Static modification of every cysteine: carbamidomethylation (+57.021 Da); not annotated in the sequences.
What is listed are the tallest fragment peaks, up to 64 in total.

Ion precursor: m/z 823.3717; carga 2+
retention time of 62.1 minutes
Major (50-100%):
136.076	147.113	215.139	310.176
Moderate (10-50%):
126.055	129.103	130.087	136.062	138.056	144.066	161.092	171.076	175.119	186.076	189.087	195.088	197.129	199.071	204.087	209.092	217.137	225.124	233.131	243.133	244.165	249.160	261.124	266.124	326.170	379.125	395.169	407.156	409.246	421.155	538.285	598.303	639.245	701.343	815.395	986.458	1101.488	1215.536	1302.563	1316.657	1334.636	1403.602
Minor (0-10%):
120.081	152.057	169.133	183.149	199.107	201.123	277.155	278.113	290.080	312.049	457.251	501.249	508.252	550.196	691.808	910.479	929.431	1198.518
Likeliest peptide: ELTSNDGNNYEVYK
Posterior probability: 0.99
Modifications: none; Molecular formula: C70H104N18O28; Theoretical neutral mass: 1644.7267 Da; Precursor error: +1.3 ppm; Explained intensity: 52%; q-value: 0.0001; Species: Caenorhabditis elegans; Measured neutral mass: 1644.729 Da
Fragment annotation:
m/z 147.11: y1
m/z 310.18: y2
m/z 409.25: y3
m/z 538.29: y4
m/z 701.34: y5
m/z 815.40: y6
m/z 929.43: y7
m/z 986.46: y8
m/z 1101.49: y9
m/z 1215.54: y10
m/z 1302.56: y11
m/z 1403.60: y12
m/z 243.13: b2
m/z 129.10: y1-H2O
m/z 130.09: y1-NH3
m/z 1198.52: y10-NH3
m/z 225.12: b2-H2O
m/z 326.17: b3-H2O
m/z 215.14: a2
m/z 161.09: int TS-CO
m/z 171.08: int TS-H2O
m/z 189.09: int TS
m/z 278.11: int NY
m/z 407.16: int NYE
m/z 136.08: imm. Y

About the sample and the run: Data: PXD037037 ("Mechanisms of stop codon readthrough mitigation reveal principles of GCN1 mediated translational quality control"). Organisms in this study: Caenorhabditis elegans and Homo sapiens. Proteins were subjected to digestion with trypsin. Spectra were recorded on Q Exactive HF using HCD fragmentation.